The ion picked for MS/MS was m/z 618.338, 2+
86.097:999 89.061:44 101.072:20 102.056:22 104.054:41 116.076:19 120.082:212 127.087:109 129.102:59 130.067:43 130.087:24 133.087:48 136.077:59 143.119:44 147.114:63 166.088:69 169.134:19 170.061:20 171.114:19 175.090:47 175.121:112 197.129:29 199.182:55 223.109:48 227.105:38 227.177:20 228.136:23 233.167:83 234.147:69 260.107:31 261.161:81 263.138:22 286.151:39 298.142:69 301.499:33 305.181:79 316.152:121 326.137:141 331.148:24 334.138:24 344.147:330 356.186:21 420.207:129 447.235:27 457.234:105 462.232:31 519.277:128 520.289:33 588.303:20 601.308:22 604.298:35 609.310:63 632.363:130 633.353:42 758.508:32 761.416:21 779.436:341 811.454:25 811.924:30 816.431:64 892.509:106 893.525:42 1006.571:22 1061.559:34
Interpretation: [Formyl]-DSLIFLVDASK (80%)
Interpreted peaks:
  147.11 y_1
  234.15 y_2
  305.18 y_3
  420.21 y_4
  519.28 y_5
  632.36 y_6
  779.44 y_7
  892.51 y_8
  344.15 b_3
  457.23 b_4
  604.30 b_5
  129.10 y_1-H2O
  130.09 y_1-NH3
  761.42 y_7-H2O
  326.14 b_3-H2O
  316.15 a_3
  199.18 int. LI-CO
  227.18 int. LI
  233.17 int. IF-CO
  261.16 int. IF
  86.10 imm. L/I
  120.08 imm. F

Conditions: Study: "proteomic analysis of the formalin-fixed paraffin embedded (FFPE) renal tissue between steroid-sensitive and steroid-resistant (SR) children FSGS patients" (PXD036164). This one is from Homo sapiens. Sample details: material: kidney biopsy, formalin-fixed paraffin-embedded; clinical group: focal segmental glomerulosclerosis (children). Digest: trypsin. MS instrument: Q Exactive HF | fragmentation: HCD.